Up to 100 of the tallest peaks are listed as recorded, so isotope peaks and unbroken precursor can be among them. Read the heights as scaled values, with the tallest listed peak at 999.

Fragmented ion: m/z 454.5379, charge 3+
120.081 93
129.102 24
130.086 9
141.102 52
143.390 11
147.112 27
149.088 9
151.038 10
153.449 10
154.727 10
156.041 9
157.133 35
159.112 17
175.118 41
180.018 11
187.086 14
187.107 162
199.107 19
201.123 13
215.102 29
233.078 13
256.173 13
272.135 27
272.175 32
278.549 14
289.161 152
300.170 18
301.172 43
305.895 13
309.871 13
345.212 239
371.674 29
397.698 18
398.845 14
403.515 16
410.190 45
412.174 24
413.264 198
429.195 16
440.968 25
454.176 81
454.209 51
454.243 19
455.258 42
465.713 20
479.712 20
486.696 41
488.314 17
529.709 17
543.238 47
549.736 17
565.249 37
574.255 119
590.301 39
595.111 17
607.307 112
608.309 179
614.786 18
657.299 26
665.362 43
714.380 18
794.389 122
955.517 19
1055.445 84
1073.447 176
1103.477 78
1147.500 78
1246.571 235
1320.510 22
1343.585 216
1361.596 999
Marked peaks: -
Match: no peptide assigned

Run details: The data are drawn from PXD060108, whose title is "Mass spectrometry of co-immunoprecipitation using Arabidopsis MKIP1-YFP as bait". Species of origin: Arabidopsis thaliana. The sample: strain: Col-0; extract: anti-YFP co-immunoprecipitate. Protease: trypsin. The instrument was Q Exactive. Fragment peaks have been charge-reduced to 1+ wherever their charge could be determined.